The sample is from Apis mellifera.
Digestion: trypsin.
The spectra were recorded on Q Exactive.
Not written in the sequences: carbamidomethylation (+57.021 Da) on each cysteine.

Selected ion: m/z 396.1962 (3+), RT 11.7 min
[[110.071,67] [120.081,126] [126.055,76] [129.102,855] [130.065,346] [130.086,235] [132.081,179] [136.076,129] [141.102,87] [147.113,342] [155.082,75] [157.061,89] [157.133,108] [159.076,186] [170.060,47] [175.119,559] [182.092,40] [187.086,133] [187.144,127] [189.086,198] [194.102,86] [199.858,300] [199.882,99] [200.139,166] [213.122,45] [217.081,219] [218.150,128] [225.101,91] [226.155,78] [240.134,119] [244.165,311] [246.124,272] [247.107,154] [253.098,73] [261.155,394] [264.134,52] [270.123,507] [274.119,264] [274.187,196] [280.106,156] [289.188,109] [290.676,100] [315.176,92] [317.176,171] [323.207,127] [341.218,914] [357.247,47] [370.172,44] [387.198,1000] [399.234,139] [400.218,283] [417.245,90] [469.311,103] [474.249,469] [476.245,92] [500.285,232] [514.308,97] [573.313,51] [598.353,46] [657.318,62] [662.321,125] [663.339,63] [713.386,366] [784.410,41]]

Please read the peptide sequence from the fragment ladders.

Neutral precursor mass: 1185.567 Da, from m/z 396.1962 at charge 3+.

y series (read from the C-terminus; start 19.018, water plus a proton):
y1 147.113: +128.095 = K
y2 244.165: +97.052 = P
y3 341.218: +97.053 = P
y4 469.311: +128.093 = K
y5 598.353: +129.042 = E
y6 713.386: +115.033 = D
y7 784.410: +71.024 = A
Beyond the last y ion, up to the whole peptide (MH+): 402.16 = a gap, not read here

What the steps support is [gap 402.16]ADEKPPK; they leave the rest open.

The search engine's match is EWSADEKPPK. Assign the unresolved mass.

402.16 = EWS (calculated 402.154)
The whole peptide comes to 1185.567 Da, against 1185.567 measured.

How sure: 0.99
Peaks accounted for: y1-H2O (129.102) | y1-NH3 (130.086) | y1 (147.113) | y2-H2O (226.155) | y2 (244.165) | y5-H2O(2+) (290.676) | y3-H2O (323.207) | y3 (341.218) | y4 (469.311) | y5 (598.353) | y6 (713.386) | y7 (784.410)